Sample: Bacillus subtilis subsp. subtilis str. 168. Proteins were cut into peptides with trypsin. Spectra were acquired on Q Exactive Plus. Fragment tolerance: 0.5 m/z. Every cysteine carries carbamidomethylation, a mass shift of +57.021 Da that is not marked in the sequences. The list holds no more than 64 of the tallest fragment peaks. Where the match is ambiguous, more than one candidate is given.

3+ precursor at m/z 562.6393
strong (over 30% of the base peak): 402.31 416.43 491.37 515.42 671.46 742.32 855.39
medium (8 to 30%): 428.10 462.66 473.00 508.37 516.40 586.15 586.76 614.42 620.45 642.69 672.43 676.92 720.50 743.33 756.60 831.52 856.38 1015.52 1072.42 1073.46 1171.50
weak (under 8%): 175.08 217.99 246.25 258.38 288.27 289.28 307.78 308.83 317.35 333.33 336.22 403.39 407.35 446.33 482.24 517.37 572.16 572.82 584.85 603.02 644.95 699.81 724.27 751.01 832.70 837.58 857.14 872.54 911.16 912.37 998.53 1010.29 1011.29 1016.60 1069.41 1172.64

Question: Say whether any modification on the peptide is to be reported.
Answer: No.

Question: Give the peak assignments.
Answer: y2 288.27, y3 402.31, y4 515.42, y4++ 258.38, y5 614.42, y5++ 307.78, y6 671.46, y7 831.52, y7++ 416.43, y8++ 473.00, y10++ 603.02, b5 482.24, b7 742.32, b8 855.39, b8++ 428.10, b9 1015.52, b9++ 508.37, b10 1072.42, b11 1171.50, b11++ 586.15, b12++ 642.69, b13++ 699.81, b14++ 756.60, y3 isotope 403.39, y4 isotope 516.40, y6 isotope 672.43, b7 isotope 743.33, y7 isotope 832.70, b8 isotope 856.38, b9 isotope 1016.60, b10 isotope 1073.46, b11 isotope 1172.64

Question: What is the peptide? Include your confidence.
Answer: VPGVEPYICGVINLR
Reliability: 99%

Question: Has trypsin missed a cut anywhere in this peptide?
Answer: Count: 0.